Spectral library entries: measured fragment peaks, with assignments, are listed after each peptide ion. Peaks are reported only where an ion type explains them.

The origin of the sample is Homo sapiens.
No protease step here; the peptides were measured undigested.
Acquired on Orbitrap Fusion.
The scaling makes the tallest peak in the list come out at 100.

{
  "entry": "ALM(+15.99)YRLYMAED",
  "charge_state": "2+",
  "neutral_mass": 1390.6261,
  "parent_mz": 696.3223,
  "MZ": [1391.634, 1058.515, 1258.596, 1129.552, 927.476, 136.075, 245.077, 157.133, 764.413, 263.087, 1207.516, 994.516, 334.124, 1060.484, 134.045, 102.055, 1065.557],
  "rel_int": [100, 23, 23, 21, 17, 16, 10, 5, 5, 5, 4, 4, 4, 3, 3, 3, 3],
  "label": ["parent", "b8", "b10", "b9", "b7", "Y immonium", "y2-H2O", "a2", "b6", "y2", "y9", "b8-CH4SO", "y3", "y8", "y1", "E immonium", "b9-CH4SO"]
}
Probability: 0.99